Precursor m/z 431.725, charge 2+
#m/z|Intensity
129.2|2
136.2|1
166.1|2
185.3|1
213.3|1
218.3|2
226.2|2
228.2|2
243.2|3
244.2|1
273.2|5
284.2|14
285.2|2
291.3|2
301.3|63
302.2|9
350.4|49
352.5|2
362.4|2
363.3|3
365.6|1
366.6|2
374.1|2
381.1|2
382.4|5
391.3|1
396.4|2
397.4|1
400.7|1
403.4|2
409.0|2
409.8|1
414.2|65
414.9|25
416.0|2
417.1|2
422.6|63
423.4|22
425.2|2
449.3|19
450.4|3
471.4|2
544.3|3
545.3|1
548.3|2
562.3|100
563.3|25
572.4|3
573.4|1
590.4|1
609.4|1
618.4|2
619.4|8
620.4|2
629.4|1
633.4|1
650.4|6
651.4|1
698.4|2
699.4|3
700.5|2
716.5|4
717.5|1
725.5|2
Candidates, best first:
1. YHLSAGSK - 0.99
Molecular formula: C38H59N11O12 | Theoretical neutral mass: 861.4345 Da | Share of listed intensity explained: 72% | Bond coverage: 5 of 7 | Order taken from the database: S4-A5, G6-S7
Fragment matches:
y(5): 449.3
y(6): 562.3
y(7)^2: 350.4
b(2): 301.3
b(3): 414.2
b(5): 572.4
b(7): 716.5
b(2)-NH3: 284.2
p-H2O^2: 422.6
y(5) 13C: 450.4
y(6) 13C: 563.3
b(5) 13C: 573.4
b(7) 13C: 717.5

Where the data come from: Sample organism: Magallana gigas. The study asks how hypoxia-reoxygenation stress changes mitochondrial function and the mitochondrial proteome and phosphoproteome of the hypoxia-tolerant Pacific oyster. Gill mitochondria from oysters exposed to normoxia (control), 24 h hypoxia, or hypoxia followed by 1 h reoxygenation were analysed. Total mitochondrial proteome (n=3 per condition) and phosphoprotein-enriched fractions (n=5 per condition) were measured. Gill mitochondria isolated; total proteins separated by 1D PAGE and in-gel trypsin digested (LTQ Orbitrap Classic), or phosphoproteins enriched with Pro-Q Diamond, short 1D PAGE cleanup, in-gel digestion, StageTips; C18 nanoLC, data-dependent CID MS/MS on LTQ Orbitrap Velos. Recorded for this sample: material: gill mitochondria; extract: phosphoprotein-enriched mitochondrial proteins. Cleaved with trypsin. Fragment m/z values are accurate only to about 0.5.